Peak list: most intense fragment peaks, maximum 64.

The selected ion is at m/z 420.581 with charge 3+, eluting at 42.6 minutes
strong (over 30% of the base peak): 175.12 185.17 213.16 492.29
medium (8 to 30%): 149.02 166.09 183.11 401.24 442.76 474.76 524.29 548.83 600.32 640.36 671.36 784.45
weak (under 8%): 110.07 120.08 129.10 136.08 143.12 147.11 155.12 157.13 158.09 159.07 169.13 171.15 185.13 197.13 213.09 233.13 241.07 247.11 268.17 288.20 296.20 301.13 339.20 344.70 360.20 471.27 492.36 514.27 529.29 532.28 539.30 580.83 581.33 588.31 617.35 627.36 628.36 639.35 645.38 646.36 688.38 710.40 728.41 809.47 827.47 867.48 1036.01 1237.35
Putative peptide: VLVM[Oxidation]LAAQSRR
Confidence in the match: confident, 99%
PTMs: oxidation on M4
Molecular formula: C53H98N18O15S
Theoretical neutral mass: 1258.7180 Da
Share of listed intensity explained: 71%
Backbone bonds with an ion: 7 of 10
Measured neutral mass: 1258.721 Da
Matched peaks:
185.17	a2
492.29	y9-CH4SO²⁺
213.16	b2
175.12	y1
442.76	y8-CH4SO²⁺
401.24	y7²⁺
548.83	y10-CH4SO²⁺
600.32	y5-NH3
671.36	y6-NH3
524.29	y9²⁺
474.76	y8²⁺
784.45	y7-NH3
247.11	int. VM[Oxidation]
529.29	y4-NH3
360.20	int. LVM[Oxidation]
617.35	y5
344.70	y6²⁺
185.13	int. LA
581.33	y10²⁺ 13C
158.09	y1-NH3
688.38	y6
580.83	y10²⁺
157.13	int. LA-CO

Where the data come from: The sample was sourced from Homo sapiens. Protease: trypsin. Fragmentation | HCD.